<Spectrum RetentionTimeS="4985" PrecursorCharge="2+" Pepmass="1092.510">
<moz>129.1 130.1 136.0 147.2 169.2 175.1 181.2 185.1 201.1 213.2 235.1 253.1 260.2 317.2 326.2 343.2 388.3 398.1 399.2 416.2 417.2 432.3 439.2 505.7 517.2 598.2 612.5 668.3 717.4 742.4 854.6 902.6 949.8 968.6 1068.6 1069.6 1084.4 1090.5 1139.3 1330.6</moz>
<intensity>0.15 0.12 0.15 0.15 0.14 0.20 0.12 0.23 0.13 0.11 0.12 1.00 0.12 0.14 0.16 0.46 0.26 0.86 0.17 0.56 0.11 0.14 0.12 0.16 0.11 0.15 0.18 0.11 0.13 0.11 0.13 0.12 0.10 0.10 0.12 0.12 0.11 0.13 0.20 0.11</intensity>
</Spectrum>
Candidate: HDYPVEIFDTSYAEEAGIK
Probability: 99%
PTMs: none; Explained intensity: 58%; Backbone bonds with an ion: 11 of 18; Taxon: Mycolicibacterium smegmatis; Measured neutral mass: 2183.005 Da
Ions assigned: 253.1 [b2] | 398.1 [b3-H2O] | 416.2 [b3] | 388.3 [y4] | 612.5 [b5] | 399.2 [b3-H2O isotope] | 147.2 [y1] | 136.0 [imm Y] | 129.1 [y1-H2O] | 317.2 [y3] | 717.4 [y7] | 854.6 [b7] | 235.1 [b2-H2O] | 1068.6 [y10] | 260.2 [y2] | 1330.6 [y12] | 417.2 [b3 isotope] | 517.2 [y5]

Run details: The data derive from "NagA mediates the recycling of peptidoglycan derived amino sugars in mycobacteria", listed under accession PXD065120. The sample originates from Mycolicibacterium smegmatis. The proteins had been digested by trypsin. The mass spectrometer was Orbitrap Fusion. Fragment m/z values are accurate only to about 0.5.